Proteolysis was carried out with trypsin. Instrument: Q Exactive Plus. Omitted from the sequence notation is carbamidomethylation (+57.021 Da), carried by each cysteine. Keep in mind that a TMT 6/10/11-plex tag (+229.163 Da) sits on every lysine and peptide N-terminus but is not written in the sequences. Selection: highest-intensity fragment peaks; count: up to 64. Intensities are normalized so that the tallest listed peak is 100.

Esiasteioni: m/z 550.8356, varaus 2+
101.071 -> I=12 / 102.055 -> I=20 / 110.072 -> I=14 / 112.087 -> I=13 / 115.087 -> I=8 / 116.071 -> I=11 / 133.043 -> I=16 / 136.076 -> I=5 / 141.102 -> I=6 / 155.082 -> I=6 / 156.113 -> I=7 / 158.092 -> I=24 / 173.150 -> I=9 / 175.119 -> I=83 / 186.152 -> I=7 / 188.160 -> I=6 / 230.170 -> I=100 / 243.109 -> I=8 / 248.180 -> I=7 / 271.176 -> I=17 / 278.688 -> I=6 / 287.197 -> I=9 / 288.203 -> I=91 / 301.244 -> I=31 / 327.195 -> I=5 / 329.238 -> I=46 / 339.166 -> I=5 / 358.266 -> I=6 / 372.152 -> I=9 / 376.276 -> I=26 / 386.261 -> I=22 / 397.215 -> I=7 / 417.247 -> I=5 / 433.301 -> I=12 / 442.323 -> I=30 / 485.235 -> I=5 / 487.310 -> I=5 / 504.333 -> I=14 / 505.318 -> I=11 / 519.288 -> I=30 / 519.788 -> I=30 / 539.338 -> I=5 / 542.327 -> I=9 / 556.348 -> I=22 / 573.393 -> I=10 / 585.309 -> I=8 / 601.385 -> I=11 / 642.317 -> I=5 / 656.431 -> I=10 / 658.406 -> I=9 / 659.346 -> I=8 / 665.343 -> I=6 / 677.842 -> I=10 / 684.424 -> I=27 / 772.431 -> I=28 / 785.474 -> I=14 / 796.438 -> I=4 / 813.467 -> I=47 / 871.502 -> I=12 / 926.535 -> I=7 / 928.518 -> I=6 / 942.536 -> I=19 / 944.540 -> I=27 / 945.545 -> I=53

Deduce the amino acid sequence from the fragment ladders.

At charge 2+, a precursor m/z of 550.8356 gives a neutral mass of 1099.657 Da.

y series, C-terminal end first, starting from the mass of water plus a proton (19.018):
y1 175.119: +156.101 = R
y2 288.203: +113.084 = L/I
y3 417.247: +129.044 = E
y5 659.346: +242.099 = a gap that could be N + Q
y6 772.431: +113.085 = L/I
Intact peptide (MH+) less the final y ion: 328.23 = V with the terminal +229.16

b ions in order from the N-terminus, measured from a proton (1.007):
b1 329.238: +328.231 = V with the terminal +229.16
b2 442.323: +113.085 = L/I
b4 684.424: +242.101 = a gap that could be N + Q
b5 813.467: +129.043 = E
(MH+ - H2O) less the final b ion: 269.19 = a gap that could be L/I + R

What the steps support is VL<242.101>ELR; they leave the rest open. Each L may be isoleucine.

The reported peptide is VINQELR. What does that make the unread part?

NQ accounts for the 242.101 gap (calc. 242.102).
Peptide mass: 1099.655 Da (calculated).

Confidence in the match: 0.99
Annotation: 101.071 [imm Q], 102.055 [imm E], 112.087 [imm R-NH3], 158.092 [y1-NH3], 175.119 [y1], 230.170 [whole tag], 243.109 [internal NQ], 271.176 [y2-NH3], 288.203 [y2], 301.244 [a1], 329.238 [b1], 372.152 [internal NQE], 417.247 [y3], 442.323 [b2], 485.235 [internal INQE], 539.338 [b3-NH3], 542.327 [p-NH3++], 642.317 [y5-NH3], 656.431 [a4], 659.346 [y5], 684.424 [b4], 772.431 [y6], 785.474 [a5], 796.438 [b5-NH3], 813.467 [b5]